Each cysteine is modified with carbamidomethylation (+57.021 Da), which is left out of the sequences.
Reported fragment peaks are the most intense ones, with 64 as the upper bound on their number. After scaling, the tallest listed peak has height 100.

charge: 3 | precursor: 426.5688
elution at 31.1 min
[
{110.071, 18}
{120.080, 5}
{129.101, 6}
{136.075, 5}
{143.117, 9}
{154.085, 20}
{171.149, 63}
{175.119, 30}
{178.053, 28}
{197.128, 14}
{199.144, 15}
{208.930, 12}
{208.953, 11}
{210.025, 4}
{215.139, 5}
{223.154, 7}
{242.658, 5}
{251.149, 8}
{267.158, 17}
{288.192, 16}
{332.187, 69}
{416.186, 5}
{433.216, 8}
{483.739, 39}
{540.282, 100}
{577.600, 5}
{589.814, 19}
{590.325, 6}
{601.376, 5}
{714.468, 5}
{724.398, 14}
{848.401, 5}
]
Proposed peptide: VVITSDGQFRR - 99%
Modifications: none
Formula: C55H92N18O17
Precursor error: -3.3 ppm
Explained intensity: 64%
Bonds covered: 6 of 10
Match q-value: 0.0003
From protein: Acetyl-coenzyme A synthetase (acsA, A0A9R0P7A7)
Position in protein: 186-196
Organism: Amycolatopsis mediterranei
Measured neutral mass: 1276.685 Da
Order not fixed by the main ion series: S5-D6, G7-R10
Peak identities: F immonium at 120.080, a2 at 171.149, y1 at 175.119, int. IT-H2O at 197.128, b2 at 199.144, int. IT at 215.139, y5++ at 332.187, y7++ at 433.216, y8++ at 483.739, y9++ at 540.282, y10++ at 589.814, y7-NH3 at 848.401

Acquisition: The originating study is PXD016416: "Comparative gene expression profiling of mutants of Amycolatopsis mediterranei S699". Sample from Amycolatopsis mediterranei S699. Sample details: material: cells. Protein digestion was performed with trypsin. Tandem mass spectra were obtained on Q Exactive.